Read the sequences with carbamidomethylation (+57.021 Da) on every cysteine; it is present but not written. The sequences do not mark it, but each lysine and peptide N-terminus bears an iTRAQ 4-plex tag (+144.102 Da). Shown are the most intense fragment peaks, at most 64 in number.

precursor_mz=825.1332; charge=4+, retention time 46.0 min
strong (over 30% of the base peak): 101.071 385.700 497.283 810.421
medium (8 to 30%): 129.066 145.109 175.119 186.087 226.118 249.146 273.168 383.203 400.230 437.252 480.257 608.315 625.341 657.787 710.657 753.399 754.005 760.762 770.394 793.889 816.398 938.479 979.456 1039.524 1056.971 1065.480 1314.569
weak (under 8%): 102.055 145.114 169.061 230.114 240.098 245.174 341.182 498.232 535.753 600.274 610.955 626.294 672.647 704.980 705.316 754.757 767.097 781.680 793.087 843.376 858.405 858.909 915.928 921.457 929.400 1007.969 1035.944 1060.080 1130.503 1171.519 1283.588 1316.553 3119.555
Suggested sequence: QPREDGNEEDKENQGDETQGQQPPQR [0.99]
PTMs: only the fixed ones | Elemental formula: C126[13C]6H209N43[15N]2O54 | Bonds covered: 18 of 25 | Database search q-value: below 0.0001 | Source protein: Y-box-binding protein 1 (Ybx1, P62960) | Position in protein: 252-277 | Protein's organism: Mus musculus | Observed mass: 3296.504 Da | Residues whose order the peaks leave open: P2-D5, G6-E8, N13-Q14, P24-Q25
What each peak is: 497.283 is y4, 810.421 is y7, 101.071 is imm. Q, 385.700 is b5++, 400.230 is y3, 1065.480 is b16++, 273.168 is b1, 249.146 is y4++, 480.257 is y4-NH3, 625.341 is y5, 710.657 is b16+++, 175.119 is y1, 1314.569 is b10, 770.394 is b5, 657.787 is b10++, 938.479 is y8, 608.315 is y5-NH3, 753.399 is y6, 186.087 is internal-QG, 1039.524 is y9, 383.203 is y3-NH3, 793.889 is b11++, 145.109 is tag ion, 1056.971 is b16-NH3++, 979.456 is b14++, 226.118 is internal-QP, 921.457 is y8-NH3, 102.055 is imm. E, 600.274 is b9++, 1007.969 is b15++, 1171.519 is b18-H2O++, 858.909 is b12++ iso1, 245.174 is a1, 843.376 is y21+++, 230.114 is internal-TQ, 535.753 is b8++, 858.405 is b12++, 498.232 is internal-PRED, 1283.588 is y11

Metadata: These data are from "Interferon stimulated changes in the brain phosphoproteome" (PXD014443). Origin (species): Mus musculus. Urea/thiourea lysis, reduction/alkylation, trypsin digestion, 4-plex iTRAQ labelling, phosphopeptide enrichment into single, multi and non-phosphorylated pools, offline HILIC fractionation (10 fractions), DDA on Q Exactive Plus. Recorded for this sample: material: primary astrocytes; extract: singly phosphorylated peptides; fraction: 2. Peptides were produced with trypsin as the protease.